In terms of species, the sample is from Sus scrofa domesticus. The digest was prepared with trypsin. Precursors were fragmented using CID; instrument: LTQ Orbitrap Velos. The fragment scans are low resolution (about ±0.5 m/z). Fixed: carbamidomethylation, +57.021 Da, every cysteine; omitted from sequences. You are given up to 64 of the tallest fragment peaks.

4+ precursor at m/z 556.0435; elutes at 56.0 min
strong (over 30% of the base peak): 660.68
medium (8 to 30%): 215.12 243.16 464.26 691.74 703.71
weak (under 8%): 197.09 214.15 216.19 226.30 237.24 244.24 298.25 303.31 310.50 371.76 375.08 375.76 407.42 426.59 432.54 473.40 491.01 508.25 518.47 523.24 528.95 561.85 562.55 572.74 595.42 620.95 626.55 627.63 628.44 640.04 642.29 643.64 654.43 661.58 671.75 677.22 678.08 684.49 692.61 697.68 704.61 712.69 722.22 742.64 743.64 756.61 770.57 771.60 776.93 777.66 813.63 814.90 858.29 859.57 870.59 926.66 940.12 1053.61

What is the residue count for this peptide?
18 residues long.

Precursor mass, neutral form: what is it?
Computed: 2220.145 Da. Method: (m/z − 1.00728) × 4.

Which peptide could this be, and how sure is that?
1) LETYYKATEPVIAFYEKR (high)

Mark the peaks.
303.31 y2; 595.42 y4; 742.64 y5; 813.63 y6; 926.66 y7; 626.55 y10++; 712.69 y12++; 660.68 y16+++; 243.16 b2; 215.12 a2; 703.71 y17+++ or y12-H2O++

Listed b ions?
b2.

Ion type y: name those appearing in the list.
y2, y4, y5, y6, y7, y10, y12 and y16.

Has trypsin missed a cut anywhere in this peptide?
2, namely after K6 and K17.

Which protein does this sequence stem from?
Adenylate kinase isoenzyme 1 (AK1, P00571), residues 150 to 167 (shared; other genes: 3).